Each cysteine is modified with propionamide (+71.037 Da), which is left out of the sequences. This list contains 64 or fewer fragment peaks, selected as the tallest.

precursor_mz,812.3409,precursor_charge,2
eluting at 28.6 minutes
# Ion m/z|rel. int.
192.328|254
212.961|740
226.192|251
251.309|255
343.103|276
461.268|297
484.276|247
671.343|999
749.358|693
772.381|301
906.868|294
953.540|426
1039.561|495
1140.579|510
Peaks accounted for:
mz,ion
461.27,y4
749.36,y6 +CN
343.10,b3-H2O
Best hit: EGCGDDNICNSNLK
Reliability: 0.60
Neutral mass: 1622.667 Da

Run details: The sample was sourced from Bos taurus. Experimental condition: strain: German Holstein; material: kidney cortex and medulla; medium: total mixed ration, 15% crude protein. The enzyme used for digestion was trypsin. Measurements were performed with Q Exactive HF as the instrument.